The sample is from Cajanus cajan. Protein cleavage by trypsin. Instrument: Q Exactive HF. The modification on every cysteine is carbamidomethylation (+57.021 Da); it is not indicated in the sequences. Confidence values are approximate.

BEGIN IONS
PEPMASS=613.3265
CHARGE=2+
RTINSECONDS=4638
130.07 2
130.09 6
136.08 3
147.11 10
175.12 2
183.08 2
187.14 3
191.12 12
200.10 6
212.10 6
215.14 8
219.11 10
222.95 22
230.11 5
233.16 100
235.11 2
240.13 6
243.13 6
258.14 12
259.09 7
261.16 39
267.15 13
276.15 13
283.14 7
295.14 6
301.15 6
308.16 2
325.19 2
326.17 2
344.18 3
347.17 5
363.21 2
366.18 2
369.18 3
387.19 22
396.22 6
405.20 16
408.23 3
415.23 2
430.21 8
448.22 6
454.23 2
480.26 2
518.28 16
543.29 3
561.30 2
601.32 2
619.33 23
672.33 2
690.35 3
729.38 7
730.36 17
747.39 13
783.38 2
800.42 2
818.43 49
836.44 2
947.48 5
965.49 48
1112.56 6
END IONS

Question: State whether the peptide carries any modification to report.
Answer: The answer is no.

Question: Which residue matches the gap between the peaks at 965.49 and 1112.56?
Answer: The distance between the peaks is 147.07, which fits the residue mass of phenylalanine (F), 147.07.

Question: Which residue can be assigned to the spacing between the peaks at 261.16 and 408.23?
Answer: The gap equals 147.07 and corresponds to phenylalanine (F), which has a residue mass of 147.07.

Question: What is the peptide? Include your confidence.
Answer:
- LFFAQTLEEK 0.99

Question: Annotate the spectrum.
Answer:
233.16,a(2)
818.43,y(7)
965.49,y(8)
261.16,b(2)
619.33,y(5)
387.19,y(3)-18
730.36,y(6)-17
518.28,y(4)
405.20,y(3)
747.39,y(6)
276.15,y(2)
267.15,FF-28 internal
258.14,y(2)-18
191.12,FA-28 internal
147.11,y(1)
219.11,FA internal
215.14,TL internal
283.14,AQT-18 internal
729.38,y(6)-18
259.09,EE internal
200.10,AQ internal
301.15,AQT internal
448.22,FAQT internal
295.14,FF internal
130.09,y(1)-17
212.10,QT-18 internal
1112.56,y(9)
243.13,LE internal
347.17,FAQ internal
230.11,QT internal
947.48,y(8)-18
408.23,b(3)
344.18,TLE internal
187.14,TL-28 internal
800.42,y(7)-18
326.17,TLE-18 internal
601.32,y(5)-18
366.18,FFA internal

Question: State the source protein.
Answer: Gibberellin 20 oxidase 1 (KK1_028442, A0A151S4W5), residues 83 to 92.

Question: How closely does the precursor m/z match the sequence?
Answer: Since the calculated m/z is 613.3268, the error works out to -0.5 ppm.

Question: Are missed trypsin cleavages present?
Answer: None were missed.